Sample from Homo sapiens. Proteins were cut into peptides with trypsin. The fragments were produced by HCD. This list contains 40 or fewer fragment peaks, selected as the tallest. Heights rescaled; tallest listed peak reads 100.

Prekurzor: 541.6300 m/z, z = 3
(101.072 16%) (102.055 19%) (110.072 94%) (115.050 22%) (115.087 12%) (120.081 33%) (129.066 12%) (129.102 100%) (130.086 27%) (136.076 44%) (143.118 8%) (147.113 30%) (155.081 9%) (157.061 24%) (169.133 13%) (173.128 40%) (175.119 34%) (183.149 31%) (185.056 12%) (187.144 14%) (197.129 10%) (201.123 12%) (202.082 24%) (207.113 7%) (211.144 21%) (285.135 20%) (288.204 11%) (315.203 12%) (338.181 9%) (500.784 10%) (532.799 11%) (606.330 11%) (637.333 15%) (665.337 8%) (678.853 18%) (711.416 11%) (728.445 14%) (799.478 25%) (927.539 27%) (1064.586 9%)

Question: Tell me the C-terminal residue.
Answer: The residue is lysine (K).

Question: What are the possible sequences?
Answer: SNPLFHQAASRVPAK
Probability correct: 0.99
Competing matches: none in contention

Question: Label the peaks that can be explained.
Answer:
m/z 129.102: y1-H2O
m/z 110.072: immonium H
m/z 120.081: immonium F
m/z 147.113: y1
m/z 927.539: y9
m/z 130.086: y1-NH3
m/z 799.478: y8
m/z 202.082: b2
m/z 101.072: immonium Q
m/z 728.445: y7
m/z 185.056: b2-NH3
m/z 315.203: y3
m/z 201.123: y2-NH3
m/z 532.799: y10(2+)
m/z 606.330: y11(2+)
m/z 711.416: y13(2+)
m/z 1064.586: y10

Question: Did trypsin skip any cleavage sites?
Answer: Missed sites: 1, after R11.